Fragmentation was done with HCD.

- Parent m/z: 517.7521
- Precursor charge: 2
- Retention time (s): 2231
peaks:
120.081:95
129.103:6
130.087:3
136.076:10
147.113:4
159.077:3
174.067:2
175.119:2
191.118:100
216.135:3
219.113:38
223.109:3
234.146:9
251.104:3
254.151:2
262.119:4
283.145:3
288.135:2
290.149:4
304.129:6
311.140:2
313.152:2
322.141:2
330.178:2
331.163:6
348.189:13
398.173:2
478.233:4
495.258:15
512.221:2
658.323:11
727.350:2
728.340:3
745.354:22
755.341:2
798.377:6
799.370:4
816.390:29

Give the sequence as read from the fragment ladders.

Charge 2+ and m/z 517.7521 put the neutral mass of the precursor at 1033.490 Da.

The y ions, taken from the C-terminus, build up from water plus a proton (19.018):
y1 147.113: +128.095 = K
y2 234.146: +87.033 = S
y3 348.189: +114.043 = N
y4 495.258: +147.069 = F
y5 658.323: +163.065 = Y
y6 745.354: +87.031 = S
y7 816.390: +71.036 = A
The gap from the last y ion to the whole peptide (MH+) is 218.11, which corresponds to a gap consistent with A + F

b-ion ladder, read starting at the N-terminus, from a single proton (1.007):
b2 219.113: +218.106 = a gap consistent with A + F
b3 290.149: +71.036 = A

Partial sequence: <218.106>ASYFNSK.

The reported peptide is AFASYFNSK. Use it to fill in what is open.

218.106 = AF (calculated 218.106)
Its calculated mass is 1033.487 Da, and the precursor gives 1033.490.

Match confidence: 99%
Peak assignments:
m/z 120.081: F immonium
m/z 129.103: y1-H2O
m/z 130.087: y1-NH3
m/z 136.076: Y immonium
m/z 147.113: y1
m/z 159.077: internal AS
m/z 191.118: a2
m/z 216.135: y2-H2O
m/z 219.113: b2
m/z 223.109: internal SY-CO
m/z 234.146: y2
m/z 251.104: internal SY
m/z 262.119: internal FN
m/z 283.145: internal YF-CO
m/z 290.149: b3
m/z 304.129: internal ASY-H2O
m/z 311.140: internal YF
m/z 322.141: internal ASY
m/z 330.178: y3-H2O
m/z 331.163: y3-NH3
m/z 348.189: y3
m/z 398.173: internal SYF
m/z 478.233: y4-NH3
m/z 495.258: y4
m/z 658.323: y5
m/z 727.350: y6-H2O
m/z 745.354: y6
m/z 798.377: y7-H2O
m/z 799.370: y7-NH3
m/z 816.390: y7